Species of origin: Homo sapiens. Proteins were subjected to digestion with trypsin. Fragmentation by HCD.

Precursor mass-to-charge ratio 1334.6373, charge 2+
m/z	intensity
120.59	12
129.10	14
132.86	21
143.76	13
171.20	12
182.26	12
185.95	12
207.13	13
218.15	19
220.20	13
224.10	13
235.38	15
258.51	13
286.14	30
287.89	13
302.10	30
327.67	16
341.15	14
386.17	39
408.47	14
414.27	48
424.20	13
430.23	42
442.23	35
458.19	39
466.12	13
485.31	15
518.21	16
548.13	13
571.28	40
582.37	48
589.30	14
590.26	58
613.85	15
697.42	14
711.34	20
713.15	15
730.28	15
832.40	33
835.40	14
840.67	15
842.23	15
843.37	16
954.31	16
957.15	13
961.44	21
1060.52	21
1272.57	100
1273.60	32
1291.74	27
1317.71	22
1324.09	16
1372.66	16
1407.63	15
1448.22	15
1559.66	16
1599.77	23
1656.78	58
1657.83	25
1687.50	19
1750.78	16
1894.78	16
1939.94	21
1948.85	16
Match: [Carbamyl]-LEGDLTGPSVGVEVPDVELEC[Carbamidomethyl]PDAK (very strong)
Modified residues: carbamylation on the N-terminus and carbamidomethylation on C21 | Theoretical neutral mass: 2667.2585 Da | Error: +0.6 ppm | Share of listed intensity explained: 38% | Bonds covered: 12 of 24
Fragment assignments: y11 = 1272.57, y15 = 1656.78, y5 = 590.26, y4 = 430.23, b5 = 571.28, b4 = 458.19, y7 = 832.40, b2 = 286.14, internal-EGD = 302.10, y14 = 1599.77, y18 = 1939.94, y8 = 961.44, b7-H2O = 711.34, y2 = 218.15, a1 = 129.10